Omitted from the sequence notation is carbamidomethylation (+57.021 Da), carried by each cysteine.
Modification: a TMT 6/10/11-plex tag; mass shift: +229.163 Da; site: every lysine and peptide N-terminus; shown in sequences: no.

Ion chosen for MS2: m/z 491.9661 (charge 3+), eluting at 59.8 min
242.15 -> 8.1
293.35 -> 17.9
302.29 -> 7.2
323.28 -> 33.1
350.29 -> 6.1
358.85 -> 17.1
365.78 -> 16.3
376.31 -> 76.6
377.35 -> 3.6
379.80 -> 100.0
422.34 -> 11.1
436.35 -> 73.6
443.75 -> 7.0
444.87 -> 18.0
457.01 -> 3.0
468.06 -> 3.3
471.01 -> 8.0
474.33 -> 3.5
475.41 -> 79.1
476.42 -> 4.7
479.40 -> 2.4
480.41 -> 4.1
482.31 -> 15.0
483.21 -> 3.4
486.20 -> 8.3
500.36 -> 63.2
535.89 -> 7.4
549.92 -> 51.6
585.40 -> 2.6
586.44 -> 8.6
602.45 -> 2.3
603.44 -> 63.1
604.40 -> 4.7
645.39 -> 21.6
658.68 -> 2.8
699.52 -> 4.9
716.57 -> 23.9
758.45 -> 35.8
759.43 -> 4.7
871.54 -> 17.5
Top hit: DHYLLQVK
Confidence: 99%
Molecular formula: C63[13C]8H114N14[15N]2O17
Monoisotopic mass: 1472.8757 Da
Mass error: +0.5 ppm
Intensity explained: 86%
Cleavages seen: 6 of 7
From protein: Protocadherin Fat 1 (FAT1, Q14517)
Neutral mass: 1472.876 Da
Residues whose order the peaks leave open: D1-H2
Peak annotations:
y1 +K	376.31
y2 +V	475.41
y3 +Q	603.44
y3 2+	302.29
y4 +L	716.57
y4 2+	358.85
b2 +DH	482.31
b3 +Y	645.39
b3 2+	323.28
b4 +L	758.45
b4 2+	379.80
b5 +L	871.54
b5 2+	436.35
b6 2+ +Q	500.36
b7 2+ +V	549.92
y3-H2O	585.40
y3-NH3	586.44
y4-NH3	699.52
p-H2O 3+	486.20
y1 iso1	377.35
y2 iso1	476.42
b2 iso1	483.21
y3 iso1	604.40
b4 iso1	759.43

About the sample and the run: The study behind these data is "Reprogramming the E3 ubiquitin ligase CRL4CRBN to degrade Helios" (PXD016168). Organism: Homo sapiens. Sample details: run type: fraction series; strain: Jurkat; material: cells; health: T-cell acute lymphoblastic leukemia cell line; time: 4 hours; tmt channels: vehicle (DMSO) x3, ALV1 1 µM, ALV2 1 µM; fraction: 9. Protease for the digest: trypsin. For these measurements the instrument was Orbitrap Fusion Lumos and fragmentation was done by CID. Fragments were measured at unit resolution, so match them within 0.5 m/z.